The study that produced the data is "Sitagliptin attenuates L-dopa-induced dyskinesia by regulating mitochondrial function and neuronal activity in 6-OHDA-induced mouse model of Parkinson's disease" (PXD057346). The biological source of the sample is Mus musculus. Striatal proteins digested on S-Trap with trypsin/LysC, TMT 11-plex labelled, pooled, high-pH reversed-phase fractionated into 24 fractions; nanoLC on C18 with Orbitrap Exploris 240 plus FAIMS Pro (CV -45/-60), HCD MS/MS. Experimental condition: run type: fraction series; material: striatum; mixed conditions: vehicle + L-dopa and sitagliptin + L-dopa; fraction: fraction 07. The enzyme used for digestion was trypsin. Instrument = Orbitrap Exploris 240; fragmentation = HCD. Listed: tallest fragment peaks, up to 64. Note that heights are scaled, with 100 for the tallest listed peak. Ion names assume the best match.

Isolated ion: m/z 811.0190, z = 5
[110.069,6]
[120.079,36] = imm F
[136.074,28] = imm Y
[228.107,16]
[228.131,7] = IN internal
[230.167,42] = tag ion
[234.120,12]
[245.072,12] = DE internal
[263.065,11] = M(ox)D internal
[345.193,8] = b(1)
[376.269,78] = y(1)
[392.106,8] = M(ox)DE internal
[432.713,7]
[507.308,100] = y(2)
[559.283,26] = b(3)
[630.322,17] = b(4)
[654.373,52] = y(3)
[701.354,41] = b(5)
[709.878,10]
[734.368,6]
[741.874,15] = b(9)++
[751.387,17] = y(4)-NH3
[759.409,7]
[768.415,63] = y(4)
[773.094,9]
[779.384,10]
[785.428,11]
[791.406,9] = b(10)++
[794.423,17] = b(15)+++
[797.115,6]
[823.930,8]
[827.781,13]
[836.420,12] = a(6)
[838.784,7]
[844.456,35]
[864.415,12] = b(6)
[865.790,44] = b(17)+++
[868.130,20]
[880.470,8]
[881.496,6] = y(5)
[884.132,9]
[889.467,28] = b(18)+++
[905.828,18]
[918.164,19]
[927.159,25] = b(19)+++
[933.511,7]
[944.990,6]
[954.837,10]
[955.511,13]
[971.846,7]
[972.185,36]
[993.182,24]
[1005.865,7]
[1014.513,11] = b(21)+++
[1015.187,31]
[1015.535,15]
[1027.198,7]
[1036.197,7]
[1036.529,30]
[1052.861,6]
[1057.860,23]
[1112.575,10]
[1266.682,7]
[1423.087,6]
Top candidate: (tmt)-DVDAAYM(ox)NK(tmt)VELEAK(tmt)VDALM(ox)DEINFMK(tmt) [very strong]
Explained intensity: 60% | Bond coverage: 17 of 26 | Stretches of unproven order: V2-D3, M7-K9, E11-K15, V16-D17, M20-D21